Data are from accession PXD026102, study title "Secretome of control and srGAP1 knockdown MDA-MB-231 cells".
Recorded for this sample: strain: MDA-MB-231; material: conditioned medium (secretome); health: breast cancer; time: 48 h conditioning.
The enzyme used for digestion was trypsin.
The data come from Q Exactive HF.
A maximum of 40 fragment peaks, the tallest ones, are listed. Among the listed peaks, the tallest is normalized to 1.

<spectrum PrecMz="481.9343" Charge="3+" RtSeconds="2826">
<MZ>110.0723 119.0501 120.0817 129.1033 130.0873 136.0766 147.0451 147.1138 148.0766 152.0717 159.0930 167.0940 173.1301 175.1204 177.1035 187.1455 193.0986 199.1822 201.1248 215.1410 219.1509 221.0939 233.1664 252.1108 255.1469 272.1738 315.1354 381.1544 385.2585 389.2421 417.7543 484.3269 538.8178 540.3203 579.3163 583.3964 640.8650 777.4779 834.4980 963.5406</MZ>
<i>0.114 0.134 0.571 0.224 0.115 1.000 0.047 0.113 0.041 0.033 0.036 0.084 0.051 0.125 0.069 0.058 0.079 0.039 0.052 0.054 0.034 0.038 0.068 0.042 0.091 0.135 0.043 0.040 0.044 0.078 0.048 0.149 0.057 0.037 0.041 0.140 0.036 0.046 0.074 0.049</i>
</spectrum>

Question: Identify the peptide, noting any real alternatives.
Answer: YGFIEGH[+57.0215]VVIPR (confidence 90%)

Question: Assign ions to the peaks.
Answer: immonium H (110.0723) | immonium F (120.0817) | immonium Y (136.0766) | y1 (175.1204) | a2 (193.0986) | b2 (221.0939) | int GH[+57.0215] (252.1108) | y2-NH3 (255.1469) | y2 (272.1738) | int EGH[+57.0215] (381.1544) | y3 (385.2585) | y6++ (389.2421) | y7++ (417.7543) | y4 (484.3269) | y9++ (538.8178) | y5 (583.3964) | y11++ (640.8650) | y6 (777.4779) | y7 (834.4980) | y8 (963.5406)

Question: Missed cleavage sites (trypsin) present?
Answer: None were missed.

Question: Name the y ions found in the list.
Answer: y1, y2, y3, y4, y5, y6, y7, y8, y9 and y11.

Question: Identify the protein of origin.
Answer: CD44 antigen (CD44, P16070), residues 79 to 90.